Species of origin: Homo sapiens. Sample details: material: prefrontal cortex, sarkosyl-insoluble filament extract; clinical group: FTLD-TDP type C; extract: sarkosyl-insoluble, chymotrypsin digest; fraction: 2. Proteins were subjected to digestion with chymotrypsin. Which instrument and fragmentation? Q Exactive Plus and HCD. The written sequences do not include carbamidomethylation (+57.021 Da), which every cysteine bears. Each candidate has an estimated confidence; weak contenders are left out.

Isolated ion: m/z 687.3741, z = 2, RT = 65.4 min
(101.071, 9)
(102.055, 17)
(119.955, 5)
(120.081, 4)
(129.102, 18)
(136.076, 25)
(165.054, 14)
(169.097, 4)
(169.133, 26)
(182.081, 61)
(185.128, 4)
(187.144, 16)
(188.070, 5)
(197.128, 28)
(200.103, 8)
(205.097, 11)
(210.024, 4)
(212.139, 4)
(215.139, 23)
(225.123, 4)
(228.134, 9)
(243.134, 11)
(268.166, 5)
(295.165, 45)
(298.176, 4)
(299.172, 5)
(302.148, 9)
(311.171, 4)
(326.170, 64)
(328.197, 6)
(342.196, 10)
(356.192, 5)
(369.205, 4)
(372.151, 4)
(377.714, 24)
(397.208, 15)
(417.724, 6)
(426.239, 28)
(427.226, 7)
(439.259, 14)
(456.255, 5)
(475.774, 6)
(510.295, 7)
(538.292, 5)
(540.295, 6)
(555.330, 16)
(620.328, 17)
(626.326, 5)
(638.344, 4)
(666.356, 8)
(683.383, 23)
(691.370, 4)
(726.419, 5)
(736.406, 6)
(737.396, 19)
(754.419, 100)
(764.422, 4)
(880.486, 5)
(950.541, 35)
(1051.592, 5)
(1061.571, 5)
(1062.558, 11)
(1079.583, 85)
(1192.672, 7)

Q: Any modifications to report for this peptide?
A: None to report.

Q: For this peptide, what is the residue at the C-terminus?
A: Tyrosine (Y)

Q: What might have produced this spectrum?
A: KAQQVQAPVELY 99%

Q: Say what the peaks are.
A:
b7 754.42
b10 1079.58
int PVE 326.17
y1 182.08
y2 295.17
b9 950.54
b8++ 426.24
int PV 197.13
int PV-CO 169.13
imm(Y) 136.08
b7++ 377.71
b6 683.38
int EL-CO 215.14
b7-NH3 737.40
imm(E) 102.06
y5 620.33
int APVE 397.21
b10-NH3 1062.56
int EL 243.13
b6++ 342.20
imm(Q) 101.07
int QV 228.13
b6-NH3 666.36
int AQ 200.10
int AQQV 427.23
b11 1192.67
b7-H2O 736.41
b3 328.20
b8-NH3++ 417.72
b9++ 475.77
b10++ 540.30
b4 456.26
int QQV 356.19
b5-NH3 538.29
b10-H2O 1061.57
a10 1051.59
int VQA 299.17
int APV 268.17
b3-NH3 311.17
y6 691.37
int EL-H2O 225.12
int AP 169.10

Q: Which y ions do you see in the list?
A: y1, y2, y5 and y6.

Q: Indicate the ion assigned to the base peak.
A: You are looking at b7 at m/z 754.419, which corresponds to the first 7 residues (KAQQVQA), charge 1+.

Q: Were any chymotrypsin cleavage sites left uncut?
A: The missed-cleavage count is 1, with no cut after L11.

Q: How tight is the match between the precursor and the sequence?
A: Using the theoretical m/z of 687.3748, one obtains an error of -1.0 ppm.